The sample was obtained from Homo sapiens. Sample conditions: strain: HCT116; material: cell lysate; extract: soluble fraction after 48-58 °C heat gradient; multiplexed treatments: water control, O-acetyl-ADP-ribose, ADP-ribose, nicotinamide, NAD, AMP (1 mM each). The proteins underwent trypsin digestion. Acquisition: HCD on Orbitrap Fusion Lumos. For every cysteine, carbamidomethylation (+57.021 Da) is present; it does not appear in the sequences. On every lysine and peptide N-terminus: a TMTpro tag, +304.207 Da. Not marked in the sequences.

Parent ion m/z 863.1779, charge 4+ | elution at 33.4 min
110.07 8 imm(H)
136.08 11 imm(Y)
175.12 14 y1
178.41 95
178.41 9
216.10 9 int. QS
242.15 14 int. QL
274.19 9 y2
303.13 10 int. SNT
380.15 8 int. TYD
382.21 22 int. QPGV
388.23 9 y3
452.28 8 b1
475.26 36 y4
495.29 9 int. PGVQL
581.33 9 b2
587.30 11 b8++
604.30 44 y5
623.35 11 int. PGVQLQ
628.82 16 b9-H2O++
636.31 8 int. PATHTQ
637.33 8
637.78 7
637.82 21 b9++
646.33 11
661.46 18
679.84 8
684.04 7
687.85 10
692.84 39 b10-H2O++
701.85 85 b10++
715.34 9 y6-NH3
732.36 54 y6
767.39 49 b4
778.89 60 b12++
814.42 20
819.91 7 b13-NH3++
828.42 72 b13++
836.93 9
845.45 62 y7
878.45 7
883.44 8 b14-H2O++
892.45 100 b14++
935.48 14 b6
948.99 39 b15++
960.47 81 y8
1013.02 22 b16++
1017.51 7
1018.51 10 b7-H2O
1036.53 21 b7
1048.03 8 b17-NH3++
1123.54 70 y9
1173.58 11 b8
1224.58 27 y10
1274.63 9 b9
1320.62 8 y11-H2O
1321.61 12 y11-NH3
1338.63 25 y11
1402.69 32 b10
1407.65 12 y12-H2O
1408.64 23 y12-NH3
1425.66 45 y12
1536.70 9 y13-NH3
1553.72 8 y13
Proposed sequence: FEGEPATHTQPGVQLQSNTYDLQESNVR (0.99)
Modifications: only the fixed ones
Elemental formula: C142[13C]7H230N40[15N]2O52
Intensity explained: 86%
Bond coverage: 24 of 27
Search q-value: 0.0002
Source protein: Septin-6 (SEPTIN6, Q14141)
Taxon: Homo sapiens